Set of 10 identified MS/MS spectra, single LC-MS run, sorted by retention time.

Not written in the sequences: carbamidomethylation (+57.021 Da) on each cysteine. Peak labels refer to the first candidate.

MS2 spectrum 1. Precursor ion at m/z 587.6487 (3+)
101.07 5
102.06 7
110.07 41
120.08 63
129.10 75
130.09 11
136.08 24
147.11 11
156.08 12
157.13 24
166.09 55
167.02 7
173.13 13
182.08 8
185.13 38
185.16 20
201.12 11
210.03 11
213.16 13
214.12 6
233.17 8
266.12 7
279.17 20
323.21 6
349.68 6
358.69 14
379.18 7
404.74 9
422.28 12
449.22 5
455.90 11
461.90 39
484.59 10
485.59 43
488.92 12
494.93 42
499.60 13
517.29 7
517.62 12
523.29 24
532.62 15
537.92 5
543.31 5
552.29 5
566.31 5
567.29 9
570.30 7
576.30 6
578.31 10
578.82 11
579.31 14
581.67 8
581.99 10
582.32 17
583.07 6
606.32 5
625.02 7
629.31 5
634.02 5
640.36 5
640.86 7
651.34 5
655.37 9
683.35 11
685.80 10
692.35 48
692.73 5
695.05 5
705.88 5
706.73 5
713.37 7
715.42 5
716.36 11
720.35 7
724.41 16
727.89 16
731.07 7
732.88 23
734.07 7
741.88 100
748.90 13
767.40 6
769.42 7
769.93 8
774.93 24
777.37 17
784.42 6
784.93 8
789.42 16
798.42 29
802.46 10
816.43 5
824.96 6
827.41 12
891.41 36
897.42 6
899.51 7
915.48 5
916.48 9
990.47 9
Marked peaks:
166.09 → y1
279.17 → y2
523.29 → y9(2+)
716.36 → b6
358.69 → b6(2+)
916.48 → b8
692.35 → b12(2+)
741.88 → b13(2+)
798.42 → b14(2+)
570.30 → b5-NH3
349.68 → b6-H2O(2+)
582.32 → b10-H2O(2+)
683.35 → b12-H2O(2+)
732.88 → b13-H2O(2+)
789.42 → b14-H2O(2+)
102.06 → immonium E
110.07 → immonium H
120.08 → immonium F
What it could be: {"TRSNKETVKHSDVLF": "fairly high, 90%"}
Precursor error: +1.5 ppm
Share of listed intensity explained: 34%
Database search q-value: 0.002
Protein match: Pyrroline-5-carboxylate reductase 2 (PYCR2, Q96C36)
Neutral mass: 1759.924 Da

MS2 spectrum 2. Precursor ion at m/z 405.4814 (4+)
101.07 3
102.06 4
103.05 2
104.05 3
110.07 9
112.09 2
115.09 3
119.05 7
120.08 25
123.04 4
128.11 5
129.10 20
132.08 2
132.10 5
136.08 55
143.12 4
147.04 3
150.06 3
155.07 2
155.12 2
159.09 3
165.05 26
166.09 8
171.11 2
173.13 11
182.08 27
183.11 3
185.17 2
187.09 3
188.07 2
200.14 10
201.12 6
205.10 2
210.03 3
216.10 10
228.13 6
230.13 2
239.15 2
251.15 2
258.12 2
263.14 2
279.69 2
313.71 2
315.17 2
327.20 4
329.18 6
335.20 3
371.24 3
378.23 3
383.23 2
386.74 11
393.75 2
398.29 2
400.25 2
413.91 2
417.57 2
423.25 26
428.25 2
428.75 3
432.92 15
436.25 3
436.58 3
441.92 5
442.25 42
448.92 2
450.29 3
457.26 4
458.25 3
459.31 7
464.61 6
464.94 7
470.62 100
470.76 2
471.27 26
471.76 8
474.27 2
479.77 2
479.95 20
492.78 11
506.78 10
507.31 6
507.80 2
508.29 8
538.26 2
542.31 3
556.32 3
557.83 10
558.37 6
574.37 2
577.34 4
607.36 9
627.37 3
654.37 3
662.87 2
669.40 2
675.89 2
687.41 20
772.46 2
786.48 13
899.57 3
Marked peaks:
182.08 → y1
508.29 → y4
607.36 → y5
371.24 → b3
313.71 → b5(2+)
378.23 → b6(2+)
506.78 → b9(2+)
556.32 → b10(2+)
423.25 → b11(3+)
662.87 → b12(2+)
442.25 → b12(3+)
479.95 → b13(3+)
654.37 → b12-NH3(2+)
228.13 → int. GAV
102.06 → immonium E
112.09 → immonium R-NH3
136.08 → immonium Y
What it could be: {"RTIVREEGAVRGLY": "high, 99%"}
Precursor error: +0.9 ppm
Share of listed intensity explained: 29%
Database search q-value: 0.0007
Protein match: Mitochondrial coenzyme A transporter SLC25A42 (SLC25A42, Q86VD7)
Neutral mass: 1617.896 Da

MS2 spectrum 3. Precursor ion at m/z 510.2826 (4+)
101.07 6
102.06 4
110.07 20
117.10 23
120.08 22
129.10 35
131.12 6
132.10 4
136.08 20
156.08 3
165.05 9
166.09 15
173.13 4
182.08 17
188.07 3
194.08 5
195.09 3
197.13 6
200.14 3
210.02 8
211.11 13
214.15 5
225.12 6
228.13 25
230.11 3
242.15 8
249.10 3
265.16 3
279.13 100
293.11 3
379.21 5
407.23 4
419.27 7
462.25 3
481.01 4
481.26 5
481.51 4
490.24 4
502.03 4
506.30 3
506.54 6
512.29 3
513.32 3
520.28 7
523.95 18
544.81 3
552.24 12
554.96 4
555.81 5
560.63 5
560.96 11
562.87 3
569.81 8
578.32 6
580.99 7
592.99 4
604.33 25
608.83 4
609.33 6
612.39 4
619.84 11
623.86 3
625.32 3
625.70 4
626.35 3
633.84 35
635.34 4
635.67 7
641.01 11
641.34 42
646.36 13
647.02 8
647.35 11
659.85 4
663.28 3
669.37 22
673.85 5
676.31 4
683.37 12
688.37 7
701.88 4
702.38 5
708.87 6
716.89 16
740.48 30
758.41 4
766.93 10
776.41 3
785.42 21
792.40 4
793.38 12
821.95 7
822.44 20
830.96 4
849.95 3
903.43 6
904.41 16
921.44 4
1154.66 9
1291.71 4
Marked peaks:
182.08 → y1
279.13 → y2
407.23 → y3
506.30 → y4
635.34 → y5
623.86 → y10(2+)
716.89 → y12(2+)
785.42 → y13(2+)
523.95 → y13(3+)
604.33 → y15(3+)
647.02 → y16(3+)
228.13 → b2
792.40 → b7
702.38 → b12(2+)
776.41 → y13-H2O(2+)
211.11 → b2-NH3
200.14 → a2
379.21 → int. LQH
513.32 → int. IDKR
101.07 → immonium Q
102.06 → immonium E
110.07 → immonium H
136.08 → immonium Y
647.35 → y16(3+)+i
What it could be: {"VQLQHGEIDKRVEVKPY": "high, 99%"}
Precursor error: +0.3 ppm
Share of listed intensity explained: 35%
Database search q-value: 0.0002
Protein match: Cytoplasmic polyadenylation element-binding protein 4 (CPEB4, Q17RY0)
Neutral mass: 2037.101 Da

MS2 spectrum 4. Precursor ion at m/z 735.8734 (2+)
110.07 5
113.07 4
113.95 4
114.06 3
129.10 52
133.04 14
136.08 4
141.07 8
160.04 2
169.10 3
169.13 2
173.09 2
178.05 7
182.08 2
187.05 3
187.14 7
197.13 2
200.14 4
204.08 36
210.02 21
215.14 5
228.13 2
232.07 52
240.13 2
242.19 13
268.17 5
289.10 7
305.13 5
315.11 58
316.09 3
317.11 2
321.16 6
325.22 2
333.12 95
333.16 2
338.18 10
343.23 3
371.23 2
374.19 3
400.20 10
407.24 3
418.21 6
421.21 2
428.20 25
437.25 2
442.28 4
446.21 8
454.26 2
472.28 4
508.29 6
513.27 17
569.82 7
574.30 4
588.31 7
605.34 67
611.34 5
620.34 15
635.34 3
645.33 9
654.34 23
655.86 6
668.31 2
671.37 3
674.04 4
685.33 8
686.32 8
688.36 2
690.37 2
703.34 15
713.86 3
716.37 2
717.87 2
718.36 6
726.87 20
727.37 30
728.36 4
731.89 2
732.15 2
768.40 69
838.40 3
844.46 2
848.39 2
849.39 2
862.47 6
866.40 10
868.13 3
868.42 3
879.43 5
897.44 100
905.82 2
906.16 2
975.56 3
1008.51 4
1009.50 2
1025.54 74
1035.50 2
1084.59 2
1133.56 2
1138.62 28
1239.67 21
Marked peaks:
182.08 → y1
338.18 → y2
437.25 → y3
508.29 → y4
605.34 → y5
768.40 → y6
897.44 → y7
1025.54 → y8
513.27 → y8(2+)
1138.62 → y9
569.82 → y9(2+)
1239.67 → y10
620.34 → y10(2+)
655.86 → y11(2+)
232.07 → b2
333.12 → b3
446.21 → b4
574.30 → b5
703.34 → b6
866.40 → b7
1133.56 → b10
645.33 → b11(2+)
321.16 → y2-NH3
588.31 → y5-NH3
879.43 → y7-H2O
1008.51 → y8-NH3
611.34 → y10-H2O(2+)
315.11 → b3-H2O
428.20 → b4-H2O
685.33 → b6-H2O
848.39 → b7-H2O
849.39 → b7-NH3
133.04 → a1
204.08 → a2
305.13 → a3
418.21 → a4
726.87 → parent-H2O(2+)
727.37 → parent-NH3(2+)
169.10 → int. PA
173.09 → int. AT
187.14 → int. TL-CO
197.13 → int. TL-H2O
215.14 → int. TL
242.19 → int. LK
268.17 → int. PAV
325.22 → int. TLK-H2O
343.23 → int. TLK
371.23 → int. LKE
421.21 → int. KEY
472.28 → int. TLKE
136.08 → immonium Y
What it could be: {"CATLKEYPAVRY": "high, 99%"}
Precursor error: -1.0 ppm
Share of listed intensity explained: 78%
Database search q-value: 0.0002
Protein match: Syntaxin-binding protein 1 (STXBP1, P61764)
Neutral mass: 1469.732 Da

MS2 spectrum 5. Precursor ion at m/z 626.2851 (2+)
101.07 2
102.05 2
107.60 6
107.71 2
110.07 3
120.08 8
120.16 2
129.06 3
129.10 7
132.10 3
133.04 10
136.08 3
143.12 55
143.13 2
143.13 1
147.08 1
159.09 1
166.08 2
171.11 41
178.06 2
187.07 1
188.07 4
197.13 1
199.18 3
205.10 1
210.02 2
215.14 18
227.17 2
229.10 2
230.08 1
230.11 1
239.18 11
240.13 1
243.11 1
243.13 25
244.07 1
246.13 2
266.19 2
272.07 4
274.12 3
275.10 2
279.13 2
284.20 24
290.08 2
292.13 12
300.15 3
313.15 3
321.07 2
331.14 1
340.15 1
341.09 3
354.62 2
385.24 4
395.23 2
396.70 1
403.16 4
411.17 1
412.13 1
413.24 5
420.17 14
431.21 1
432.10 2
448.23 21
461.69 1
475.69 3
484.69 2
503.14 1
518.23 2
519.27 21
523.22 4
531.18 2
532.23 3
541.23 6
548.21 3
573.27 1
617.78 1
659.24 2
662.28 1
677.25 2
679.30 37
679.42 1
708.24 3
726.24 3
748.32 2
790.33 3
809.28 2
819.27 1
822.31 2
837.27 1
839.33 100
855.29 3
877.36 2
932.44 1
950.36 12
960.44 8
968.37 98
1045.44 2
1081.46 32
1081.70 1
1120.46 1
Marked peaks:
132.10 → y1
292.13 → y2
448.23 → y3
519.27 → y4
679.30 → y5
340.15 → y5(2+)
839.33 → y6
420.17 → y6(2+)
968.37 → y7
484.69 → y7(2+)
1081.46 → y8
541.23 → y8(2+)
171.11 → b2
284.20 → b3
413.24 → b4
573.27 → b5
960.44 → b8
1120.46 → b9
274.12 → y2-H2O
431.21 → y3-NH3
822.31 → y6-NH3
950.36 → y7-H2O
475.69 → y7-H2O(2+)
532.23 → y8-H2O(2+)
266.19 → b3-H2O
395.23 → b4-H2O
143.12 → a2
385.24 → a4
932.44 → a8
617.78 → parent-NH3(2+)
199.18 → int. LL-CO
215.14 → int. LE-CO
227.17 → int. LL
243.13 → int. LE
272.07 → int. EC-H2O
290.08 → int. EC
321.07 → int. CC
403.16 → int. LEC
548.21 → int. CCAR
102.05 → immonium E
133.04 → immonium C(cam)
What it could be: {"GLLECCARCL": "high, 99%"}
Precursor error: -1.1 ppm
Share of listed intensity explained: 81%
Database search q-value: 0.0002
Protein match: Myelin proteolipid protein (PLP1, P60201)
Neutral mass: 1250.556 Da

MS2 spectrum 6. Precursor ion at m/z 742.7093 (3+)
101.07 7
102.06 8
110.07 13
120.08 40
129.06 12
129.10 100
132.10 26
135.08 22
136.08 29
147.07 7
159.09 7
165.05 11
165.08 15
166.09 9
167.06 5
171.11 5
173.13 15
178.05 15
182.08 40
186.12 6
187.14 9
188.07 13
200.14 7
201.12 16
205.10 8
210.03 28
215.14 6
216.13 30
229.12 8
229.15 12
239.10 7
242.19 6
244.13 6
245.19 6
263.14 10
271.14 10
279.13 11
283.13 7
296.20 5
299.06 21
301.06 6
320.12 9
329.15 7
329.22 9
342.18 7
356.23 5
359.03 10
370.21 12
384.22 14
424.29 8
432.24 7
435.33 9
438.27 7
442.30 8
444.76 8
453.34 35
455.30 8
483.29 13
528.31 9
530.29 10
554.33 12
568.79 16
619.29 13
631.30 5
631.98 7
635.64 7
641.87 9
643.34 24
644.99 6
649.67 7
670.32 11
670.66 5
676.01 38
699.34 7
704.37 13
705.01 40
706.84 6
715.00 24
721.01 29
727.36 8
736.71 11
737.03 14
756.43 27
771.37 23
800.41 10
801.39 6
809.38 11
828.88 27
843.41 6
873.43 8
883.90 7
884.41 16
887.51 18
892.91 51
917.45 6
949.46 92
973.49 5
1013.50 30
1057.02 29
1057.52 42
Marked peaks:
182.08 → y1
568.79 → y9(2+)
706.84 → y11(2+)
771.37 → y12(2+)
828.88 → y13(2+)
892.91 → y14(2+)
949.46 → y15(2+)
1013.50 → y16(2+)
676.01 → y16(3+)
1057.02 → y17(2+)
705.01 → y17(3+)
201.12 → b2
329.22 → b3
442.30 → b4
973.49 → b16(2+)
263.14 → y2-H2O
883.90 → y14-H2O(2+)
884.41 → y14-NH3(2+)
424.29 → b4-H2O
800.41 → b13-H2O(2+)
173.13 → a2
736.71 → parent-H2O(3+)
737.03 → parent-NH3(3+)
101.07 → immonium Q
102.06 → immonium E
120.08 → immonium F
136.08 → immonium Y
1057.52 → y17(2+)+i
What it could be: {"ISKLQDEFENRTRNVDVY": "high, 99%"}
Precursor error: -0.7 ppm
Share of listed intensity explained: 42%
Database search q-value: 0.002
Protein match: Eukaryotic translation initiation factor 4 gamma 2 (EIF4G2, P78344)
Neutral mass: 2225.106 Da

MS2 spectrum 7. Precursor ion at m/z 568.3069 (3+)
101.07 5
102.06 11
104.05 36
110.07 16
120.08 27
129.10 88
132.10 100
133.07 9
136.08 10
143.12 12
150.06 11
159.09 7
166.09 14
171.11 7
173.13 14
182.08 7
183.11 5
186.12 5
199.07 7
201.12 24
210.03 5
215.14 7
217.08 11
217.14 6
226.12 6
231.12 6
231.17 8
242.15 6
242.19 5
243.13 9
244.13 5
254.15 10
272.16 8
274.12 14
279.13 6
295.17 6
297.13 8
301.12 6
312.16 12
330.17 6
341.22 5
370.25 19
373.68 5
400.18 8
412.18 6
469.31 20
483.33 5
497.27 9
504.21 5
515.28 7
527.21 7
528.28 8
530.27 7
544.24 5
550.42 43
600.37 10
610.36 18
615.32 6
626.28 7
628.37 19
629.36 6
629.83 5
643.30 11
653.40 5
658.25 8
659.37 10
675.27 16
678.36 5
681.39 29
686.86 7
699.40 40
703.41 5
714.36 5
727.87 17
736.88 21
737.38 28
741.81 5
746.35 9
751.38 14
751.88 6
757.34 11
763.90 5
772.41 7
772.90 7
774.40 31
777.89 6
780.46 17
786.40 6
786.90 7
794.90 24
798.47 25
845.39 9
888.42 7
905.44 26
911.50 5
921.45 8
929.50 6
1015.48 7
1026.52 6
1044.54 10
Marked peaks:
132.10 → y1
231.17 → y2
659.37 → y6
774.40 → y7
905.44 → y8
217.08 → b2
330.17 → b3
515.28 → b5
628.37 → b6
699.40 → b7
798.47 → b8
929.50 → b9
1044.54 → b10
736.88 → b14(2+)
786.40 → b15(2+)
888.42 → y8-NH3
199.07 → b2-H2O
312.16 → b3-H2O
497.27 → b5-H2O
610.36 → b6-H2O
681.39 → b7-H2O
780.46 → b8-H2O
911.50 → b9-H2O
1026.52 → b10-H2O
727.87 → b14-H2O(2+)
777.89 → b15-NH3(2+)
102.06 → a1
143.12 → int. GI-CO
171.11 → int. GI
173.13 → int. SI-CO
183.11 → int. SI-H2O
186.12 → int. KG
201.12 → int. SI
242.15 → int. GIA
242.19 → int. IK
244.13 → int. DK
301.12 → int. EGN
341.22 → int. GIAV
370.25 → int. KGIA
400.18 → int. EGNV
504.21 → int. MDKE
104.05 → immonium M
737.38 → b14(2+)+i
786.90 → b15(2+)+i
What it could be: {"ESIKGIAVMDKEGNVL": "high, 99%"}
Precursor error: +1.0 ppm
Share of listed intensity explained: 53%
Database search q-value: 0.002
Protein match: Sideroflexin-4 (SFXN4, Q6P4A7)
Neutral mass: 1701.899 Da

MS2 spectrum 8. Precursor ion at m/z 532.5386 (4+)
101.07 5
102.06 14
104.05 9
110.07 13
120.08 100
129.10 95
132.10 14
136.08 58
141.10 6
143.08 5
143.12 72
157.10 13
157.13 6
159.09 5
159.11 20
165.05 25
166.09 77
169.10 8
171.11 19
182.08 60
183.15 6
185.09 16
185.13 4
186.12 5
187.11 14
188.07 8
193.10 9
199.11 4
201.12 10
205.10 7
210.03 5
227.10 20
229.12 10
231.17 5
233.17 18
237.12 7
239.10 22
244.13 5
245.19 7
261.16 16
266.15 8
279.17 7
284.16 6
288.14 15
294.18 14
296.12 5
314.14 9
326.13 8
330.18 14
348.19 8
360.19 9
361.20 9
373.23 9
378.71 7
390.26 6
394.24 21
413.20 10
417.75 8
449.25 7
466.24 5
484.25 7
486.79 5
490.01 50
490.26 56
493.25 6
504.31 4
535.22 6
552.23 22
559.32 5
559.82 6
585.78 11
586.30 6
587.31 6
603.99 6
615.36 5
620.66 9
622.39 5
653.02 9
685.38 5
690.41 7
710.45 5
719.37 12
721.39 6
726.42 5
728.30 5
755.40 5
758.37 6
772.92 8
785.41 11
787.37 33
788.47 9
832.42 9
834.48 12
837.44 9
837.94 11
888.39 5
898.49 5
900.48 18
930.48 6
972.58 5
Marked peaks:
166.09 → y1
294.18 → y2
690.41 → y6
394.24 → y7(2+)
972.58 → y9
486.79 → y9(2+)
615.36 → y11(2+)
772.92 → y14(2+)
837.44 → y15(2+)
930.48 → y17(2+)
620.66 → y17(3+)
653.02 → y18(3+)
490.01 → y18(4+)
171.11 → b2
719.37 → b14(2+)
143.12 → a2
266.15 → int. PSV-H2O
284.16 → int. PSV
413.20 → int. PSVE
622.39 → int. PPISVK
102.06 → immonium E
120.08 → immonium F
490.26 → y18(4+)+i
837.94 → y15(2+)+i
What it could be: {"GLPSVEAEDKEGKPPISVKF": "high, 99%"}
Precursor error: -0.3 ppm
Share of listed intensity explained: 38%
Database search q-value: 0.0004
Protein match: AP-1 complex subunit mu-1 (AP1M1, Q9BXS5)
Neutral mass: 2126.125 Da

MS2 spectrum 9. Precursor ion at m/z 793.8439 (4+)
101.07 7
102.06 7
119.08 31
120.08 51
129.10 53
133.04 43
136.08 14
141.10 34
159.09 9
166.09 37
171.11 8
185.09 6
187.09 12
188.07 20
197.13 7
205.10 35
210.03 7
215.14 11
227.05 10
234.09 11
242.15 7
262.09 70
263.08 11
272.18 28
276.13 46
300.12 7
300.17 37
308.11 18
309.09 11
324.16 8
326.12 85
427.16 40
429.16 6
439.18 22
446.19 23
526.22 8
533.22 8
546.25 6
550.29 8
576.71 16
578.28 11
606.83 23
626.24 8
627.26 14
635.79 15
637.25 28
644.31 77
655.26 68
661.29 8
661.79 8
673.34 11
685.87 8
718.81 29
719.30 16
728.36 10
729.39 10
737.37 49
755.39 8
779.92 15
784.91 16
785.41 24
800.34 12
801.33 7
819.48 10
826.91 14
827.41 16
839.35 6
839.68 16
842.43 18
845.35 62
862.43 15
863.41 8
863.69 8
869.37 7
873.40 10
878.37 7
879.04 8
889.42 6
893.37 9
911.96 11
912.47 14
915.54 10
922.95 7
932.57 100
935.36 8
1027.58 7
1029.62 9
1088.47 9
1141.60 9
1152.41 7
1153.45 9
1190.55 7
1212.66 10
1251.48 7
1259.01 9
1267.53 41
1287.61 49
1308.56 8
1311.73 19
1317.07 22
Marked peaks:
166.09 → y1
326.12 → y2
427.16 → y3
546.25 → b9(2+)
661.29 → b11(2+)
718.81 → b12(2+)
800.34 → b13(2+)
893.37 → b15(2+)
1088.47 → b18(2+)
1267.53 → b21(2+)
845.35 → b21(3+)
1317.07 → b22(2+)
878.37 → b22(3+)
308.11 → y2-H2O
141.10 → b3-H2O(2+)
1259.01 → b21-NH3(2+)
1308.56 → b22-NH3(2+)
102.06 → immonium E
120.08 → immonium F
133.04 → immonium C(cam)
136.08 → immonium Y
661.79 → b11(2+)+i
What it could be: {"KGIKTCNCETEDYGEKFDENDVITCF": "fairly high, 90%"}
Precursor error: -0.2 ppm
Share of listed intensity explained: 29%
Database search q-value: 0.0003
Protein match: Heterogeneous nuclear ribonucleoprotein U (HNRNPU, Q00839)
Neutral mass: 3171.346 Da

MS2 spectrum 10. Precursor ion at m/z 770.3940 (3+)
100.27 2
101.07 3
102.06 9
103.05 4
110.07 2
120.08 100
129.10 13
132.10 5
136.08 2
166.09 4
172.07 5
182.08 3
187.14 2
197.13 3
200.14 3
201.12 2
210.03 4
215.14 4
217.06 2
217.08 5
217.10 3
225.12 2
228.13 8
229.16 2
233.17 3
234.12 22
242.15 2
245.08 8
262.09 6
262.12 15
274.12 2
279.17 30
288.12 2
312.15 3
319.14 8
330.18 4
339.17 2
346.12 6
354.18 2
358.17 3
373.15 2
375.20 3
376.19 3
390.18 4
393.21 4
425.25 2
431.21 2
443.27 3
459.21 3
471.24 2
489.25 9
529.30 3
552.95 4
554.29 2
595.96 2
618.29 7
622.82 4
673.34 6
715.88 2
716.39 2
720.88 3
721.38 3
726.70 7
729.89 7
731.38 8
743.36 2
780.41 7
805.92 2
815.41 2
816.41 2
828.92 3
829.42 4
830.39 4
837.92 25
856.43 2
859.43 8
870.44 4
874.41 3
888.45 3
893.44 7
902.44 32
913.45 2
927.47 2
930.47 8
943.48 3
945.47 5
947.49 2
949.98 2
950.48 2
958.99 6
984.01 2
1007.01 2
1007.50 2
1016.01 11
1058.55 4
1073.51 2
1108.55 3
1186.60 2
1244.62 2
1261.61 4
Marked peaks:
132.10 → y1
279.17 → y2
393.21 → y3
262.09 → b2
390.18 → b3
489.25 → b4
618.29 → b5
731.38 → b6
859.43 → b7
930.47 → b8
1244.62 → b11
622.82 → b11(2+)
673.34 → b12(2+)
729.89 → b13(2+)
780.41 → b14(2+)
837.92 → b15(2+)
902.44 → b16(2+)
958.99 → b17(2+)
1016.01 → b18(2+)
375.20 → y3-H2O
376.19 → y3-NH3
373.15 → b3-NH3
425.25 → b4-CH4SO
471.24 → b4-H2O
554.29 → b5-CH4SO
913.45 → b8-NH3
720.88 → b13-H2O(2+)
721.38 → b13-NH3(2+)
828.92 → b15-H2O(2+)
893.44 → b16-H2O(2+)
949.98 → b17-H2O(2+)
950.48 → b17-NH3(2+)
1007.01 → b18-H2O(2+)
1007.50 → b18-NH3(2+)
187.14 → int. TL-CO
197.13 → int. TL-H2O
200.14 → int. AK
215.14 → int. TL
217.08 → int. DT
228.13 → int. IN
234.12 → int. NF-CO
242.15 → int. LQ
245.08 → int. DE
262.12 → int. NF
288.12 → int. ADT
346.12 → int. TDE
431.21 → int. DTLT
459.21 → int. LTDE
101.07 → immonium Q
102.06 → immonium E
120.08 → immonium F
829.42 → b15-H2O(2+)+i
What it could be: {"M(+15.99)NKVELQAKADTLTDEINFL": "high, 99%"}
Precursor error: -0.8 ppm
Share of listed intensity explained: 74%
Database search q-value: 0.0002
Neutral mass: 2308.160 Da

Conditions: Biological source: Homo sapiens. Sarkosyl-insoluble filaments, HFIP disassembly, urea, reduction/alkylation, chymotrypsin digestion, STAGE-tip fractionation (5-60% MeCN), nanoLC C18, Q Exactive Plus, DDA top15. The sample: material: prefrontal cortex, sarkosyl-insoluble filament extract; clinical group: FTLD-TDP type C; extract: sarkosyl-insoluble, chymotrypsin digest; fraction: 3. The protease used was chymotrypsin. Instrument: Q Exactive Plus, HCD.